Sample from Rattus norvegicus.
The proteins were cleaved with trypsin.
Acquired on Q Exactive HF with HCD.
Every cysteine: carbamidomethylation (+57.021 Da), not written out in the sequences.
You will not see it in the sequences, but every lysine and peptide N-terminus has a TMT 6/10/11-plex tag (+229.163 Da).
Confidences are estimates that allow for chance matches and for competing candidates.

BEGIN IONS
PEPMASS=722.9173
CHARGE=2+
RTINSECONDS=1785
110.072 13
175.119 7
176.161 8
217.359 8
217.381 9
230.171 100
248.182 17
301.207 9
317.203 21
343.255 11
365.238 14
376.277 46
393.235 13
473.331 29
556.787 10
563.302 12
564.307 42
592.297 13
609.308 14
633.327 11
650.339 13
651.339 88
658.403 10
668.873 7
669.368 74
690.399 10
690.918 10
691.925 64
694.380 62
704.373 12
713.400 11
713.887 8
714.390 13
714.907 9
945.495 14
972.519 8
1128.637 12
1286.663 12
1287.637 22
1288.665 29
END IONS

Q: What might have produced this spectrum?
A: SPGLEMQPK 98%

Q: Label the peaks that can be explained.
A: intact tag (230.17), b1 (317.20), y1 (376.28), y2 (473.33), b5 (713.40), b7 (972.52), y8 (1128.64)

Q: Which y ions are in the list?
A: y1, y2 and y8.

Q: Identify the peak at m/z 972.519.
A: m/z 972.519, ion b7, the first 7 residues (SPGLEMQ), charge 1+.

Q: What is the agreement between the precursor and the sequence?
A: Theory gives m/z 722.9153; the error is then +2.7 ppm.